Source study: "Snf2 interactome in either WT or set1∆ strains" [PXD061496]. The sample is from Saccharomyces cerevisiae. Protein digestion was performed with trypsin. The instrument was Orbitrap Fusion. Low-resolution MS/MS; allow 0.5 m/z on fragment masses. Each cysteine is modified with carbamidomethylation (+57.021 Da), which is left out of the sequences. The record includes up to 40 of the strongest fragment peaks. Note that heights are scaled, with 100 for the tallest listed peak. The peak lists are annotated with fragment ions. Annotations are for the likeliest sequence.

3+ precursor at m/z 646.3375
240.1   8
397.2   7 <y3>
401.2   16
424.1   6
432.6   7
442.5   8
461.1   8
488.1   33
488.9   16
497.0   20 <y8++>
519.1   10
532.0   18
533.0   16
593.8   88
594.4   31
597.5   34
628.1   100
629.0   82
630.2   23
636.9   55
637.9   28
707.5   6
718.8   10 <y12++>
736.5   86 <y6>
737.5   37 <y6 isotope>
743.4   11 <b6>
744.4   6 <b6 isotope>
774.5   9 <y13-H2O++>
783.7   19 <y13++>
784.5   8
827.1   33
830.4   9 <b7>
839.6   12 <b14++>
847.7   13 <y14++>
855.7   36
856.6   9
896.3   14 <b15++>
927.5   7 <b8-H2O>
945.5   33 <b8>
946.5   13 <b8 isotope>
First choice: [+27.9949]-SQKEEISDQKPIEHIK (confidence 60%); S[+27.9949]QKEEISDQKPIEHIK (confidence 25%)
From protein: SWI/SNF complex subunit SWI3 (SWI3, P32591); Protein positions: 639-654